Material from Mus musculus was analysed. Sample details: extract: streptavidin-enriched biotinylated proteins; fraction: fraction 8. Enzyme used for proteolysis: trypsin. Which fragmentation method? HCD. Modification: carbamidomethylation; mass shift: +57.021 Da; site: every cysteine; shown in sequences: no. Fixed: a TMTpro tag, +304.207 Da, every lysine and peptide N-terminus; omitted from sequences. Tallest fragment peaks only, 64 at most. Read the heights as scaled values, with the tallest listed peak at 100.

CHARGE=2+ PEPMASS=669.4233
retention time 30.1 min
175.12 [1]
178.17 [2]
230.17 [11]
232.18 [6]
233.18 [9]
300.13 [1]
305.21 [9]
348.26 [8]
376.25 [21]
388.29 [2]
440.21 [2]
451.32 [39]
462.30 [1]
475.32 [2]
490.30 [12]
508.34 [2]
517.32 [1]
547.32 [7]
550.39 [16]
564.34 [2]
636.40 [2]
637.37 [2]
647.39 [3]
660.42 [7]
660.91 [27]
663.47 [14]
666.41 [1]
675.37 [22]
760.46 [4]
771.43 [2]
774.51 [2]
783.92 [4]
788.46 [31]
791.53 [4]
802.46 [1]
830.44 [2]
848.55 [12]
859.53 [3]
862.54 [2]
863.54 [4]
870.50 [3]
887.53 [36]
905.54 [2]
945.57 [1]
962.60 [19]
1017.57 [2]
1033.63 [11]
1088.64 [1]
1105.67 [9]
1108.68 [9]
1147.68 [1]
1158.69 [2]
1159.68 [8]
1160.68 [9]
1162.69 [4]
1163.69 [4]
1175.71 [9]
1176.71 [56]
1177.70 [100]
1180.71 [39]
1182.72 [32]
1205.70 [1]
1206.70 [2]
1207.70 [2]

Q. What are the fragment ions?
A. [(300.13, "internal NGQ"), (305.21, "cleaved tag"), (348.26, "a1"), (376.25, "b1"), (451.32, "y1"), (462.30, "a2"), (490.30, "b2"), (547.32, "b3"), (550.39, "y2"), (660.42, "p-H2O 2+"), (660.91, "p-NH3 2+"), (663.47, "y3"), (675.37, "b4"), (760.46, "a5"), (771.43, "b5-NH3"), (774.51, "y4-NH3"), (788.46, "b5"), (791.53, "y4"), (848.55, "y5"), (859.53, "a6"), (870.50, "b6-NH3"), (887.53, "b6"), (945.57, "y6-NH3"), (962.60, "y6")]

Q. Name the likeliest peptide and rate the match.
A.
1. ANGQLVK (0.99)

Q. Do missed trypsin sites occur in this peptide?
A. Zero missed sites.